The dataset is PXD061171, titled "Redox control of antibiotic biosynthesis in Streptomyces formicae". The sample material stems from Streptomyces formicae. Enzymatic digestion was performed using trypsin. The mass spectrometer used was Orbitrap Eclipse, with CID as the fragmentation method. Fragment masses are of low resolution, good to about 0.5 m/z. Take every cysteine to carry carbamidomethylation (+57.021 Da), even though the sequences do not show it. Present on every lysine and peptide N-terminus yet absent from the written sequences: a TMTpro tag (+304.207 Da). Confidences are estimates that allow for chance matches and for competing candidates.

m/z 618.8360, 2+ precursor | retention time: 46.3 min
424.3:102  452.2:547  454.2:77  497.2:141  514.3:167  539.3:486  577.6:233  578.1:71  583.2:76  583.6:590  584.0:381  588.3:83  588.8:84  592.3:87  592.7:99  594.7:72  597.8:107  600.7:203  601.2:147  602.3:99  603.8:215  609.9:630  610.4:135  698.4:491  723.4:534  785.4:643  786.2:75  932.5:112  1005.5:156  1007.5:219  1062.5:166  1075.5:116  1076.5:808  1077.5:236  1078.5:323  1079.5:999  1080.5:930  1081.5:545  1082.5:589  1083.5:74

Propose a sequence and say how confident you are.
- FSPSPGQGR (confidence 99%)

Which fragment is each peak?
424.3 a1, 452.2 b1, 497.2 y5-NH3, 514.3 y5, 539.3 b2, 583.2 y6-H2O, 601.2 y6, 609.9 precursor-H2O++, 698.4 y7, 723.4 b4, 785.4 y8, 786.2 y8 isotope, 1005.5 b7, 1062.5 b8

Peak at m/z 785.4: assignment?
That's y8 at m/z 785.4, in other words the last 8 residues (SPSPGQGR), charge 1+.

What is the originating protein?
Circadian input-output histidine kinase CikA (KY5_2675, A0A291Q895), residues 121 to 129.

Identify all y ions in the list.
y5, y6, y7 and y8.